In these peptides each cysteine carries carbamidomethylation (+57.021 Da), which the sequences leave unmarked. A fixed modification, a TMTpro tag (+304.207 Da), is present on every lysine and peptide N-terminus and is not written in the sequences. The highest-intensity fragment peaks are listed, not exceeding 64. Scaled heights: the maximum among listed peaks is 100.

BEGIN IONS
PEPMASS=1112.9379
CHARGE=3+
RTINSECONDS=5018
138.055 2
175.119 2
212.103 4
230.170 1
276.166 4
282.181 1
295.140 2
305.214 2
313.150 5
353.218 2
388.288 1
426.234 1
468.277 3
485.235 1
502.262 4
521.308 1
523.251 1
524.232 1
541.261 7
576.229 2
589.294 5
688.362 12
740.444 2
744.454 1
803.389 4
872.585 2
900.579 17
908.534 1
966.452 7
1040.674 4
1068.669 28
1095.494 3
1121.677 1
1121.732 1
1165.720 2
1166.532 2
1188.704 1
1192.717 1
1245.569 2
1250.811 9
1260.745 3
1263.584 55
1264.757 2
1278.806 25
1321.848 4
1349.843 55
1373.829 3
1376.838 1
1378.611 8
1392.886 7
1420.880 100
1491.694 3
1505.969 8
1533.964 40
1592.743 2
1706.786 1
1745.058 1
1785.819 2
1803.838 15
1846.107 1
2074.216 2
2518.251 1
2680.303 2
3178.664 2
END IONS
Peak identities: y1 +R (175.119) | y2 +T (276.166) | y4 +PE (502.262) | y5 +S (589.294) | y6 +V (688.362) | y7 +D (803.389) | y8 +Y (966.452) | y9 +E (1095.494) | y10 +A (1166.532) | y11 +P (1263.584) | y12 +D (1378.611) | y13 +L (1491.694) | y14 +T (1592.743) | y15 +N (1706.786) | y16 +P (1803.838) | b1 +Y (468.277) | b2 +K (900.579) | b4 +PA (1068.669) | b5 +P (1165.720) | b6 +L (1278.806) | b7 +A (1349.843) | b8 +A (1420.880) | b9 +L (1533.964) | b11 +PN (1745.058) | b12 +T (1846.107) | b14 +LD (2074.216) | y4-17 (485.235) | y11-18 (1245.569) | y16-18 (1785.819) | a2 (872.585) | a4 (1040.674) | a6 (1250.811) | a7 (1321.848) | a8 (1392.886) | a9 (1505.969) | internal PN (212.103) | internal APL (282.181) | internal PNT-18 (295.140) | internal PNT (313.150) | internal APLA (353.218) | internal LPNT (426.234) | internal PAPLAA (521.308) | internal PNTLD (541.261) | internal PAEYD (576.229) | cleaved tag (305.214)
Putative peptide: YKPAPLAALPNTLDPAEYDVSPETR
Confidence: confident
Modifications: only the fixed ones; Elemental formula: C139[13C]14H240N32[15N]4O46; Monoisotopic mass: 3335.7899 Da; Error: +0.6 ppm; Order taken from the database: P3-A4, P22-E23

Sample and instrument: The sample is from Rattus norvegicus. Enzymatic digestion was performed using trypsin. The instrument used was Q Exactive HF.